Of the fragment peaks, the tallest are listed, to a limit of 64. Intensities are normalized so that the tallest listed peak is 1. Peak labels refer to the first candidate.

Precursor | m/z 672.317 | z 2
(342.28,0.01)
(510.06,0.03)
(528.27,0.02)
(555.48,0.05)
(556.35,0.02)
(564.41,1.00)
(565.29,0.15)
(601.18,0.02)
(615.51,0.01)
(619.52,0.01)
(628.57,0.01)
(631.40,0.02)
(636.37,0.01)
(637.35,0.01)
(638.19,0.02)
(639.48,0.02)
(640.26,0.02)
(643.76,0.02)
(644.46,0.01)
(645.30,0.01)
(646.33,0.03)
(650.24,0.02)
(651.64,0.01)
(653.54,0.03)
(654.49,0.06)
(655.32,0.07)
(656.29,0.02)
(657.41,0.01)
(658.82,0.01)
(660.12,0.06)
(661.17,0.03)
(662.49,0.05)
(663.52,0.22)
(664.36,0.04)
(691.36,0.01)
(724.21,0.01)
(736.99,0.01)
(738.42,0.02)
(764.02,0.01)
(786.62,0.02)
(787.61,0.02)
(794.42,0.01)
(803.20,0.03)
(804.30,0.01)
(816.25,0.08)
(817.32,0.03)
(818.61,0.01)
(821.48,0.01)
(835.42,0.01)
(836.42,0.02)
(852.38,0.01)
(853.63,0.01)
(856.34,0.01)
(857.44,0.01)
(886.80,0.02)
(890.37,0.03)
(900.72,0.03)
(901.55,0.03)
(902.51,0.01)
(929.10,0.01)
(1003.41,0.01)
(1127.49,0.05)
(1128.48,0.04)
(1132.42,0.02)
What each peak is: 528.27 b5, 564.41 y9²⁺, 663.52 p-H2O²⁺, 816.25 y6, 817.32 y6 M+1, 1127.49 y9, 1128.48 y9 M+1
Assignment: SEPTLYNNFMK - 0.95
Molecular formula: C60H90N14O19S | Theoretical neutral mass: 1342.6227 Da | Bond coverage: 2 of 10 | Stretches of unproven order: S1-E2, P3-L5, Y6-K11

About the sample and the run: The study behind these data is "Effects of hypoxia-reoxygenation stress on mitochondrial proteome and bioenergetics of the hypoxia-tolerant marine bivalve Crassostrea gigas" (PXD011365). organism=Magallana gigas. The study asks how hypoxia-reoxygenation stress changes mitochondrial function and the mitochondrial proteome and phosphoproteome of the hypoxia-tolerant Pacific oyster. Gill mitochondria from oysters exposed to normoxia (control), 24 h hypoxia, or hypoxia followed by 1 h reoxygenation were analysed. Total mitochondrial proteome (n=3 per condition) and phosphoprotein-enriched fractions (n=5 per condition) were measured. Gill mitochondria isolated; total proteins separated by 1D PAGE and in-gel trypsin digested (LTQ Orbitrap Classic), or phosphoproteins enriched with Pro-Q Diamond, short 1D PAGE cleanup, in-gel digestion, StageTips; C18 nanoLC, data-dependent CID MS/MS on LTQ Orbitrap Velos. The sample: material: gill mitochondria; extract: phosphoprotein-enriched mitochondrial proteins. Digestion enzyme: trypsin. Fragment masses are of low resolution, good to about 0.5 m/z.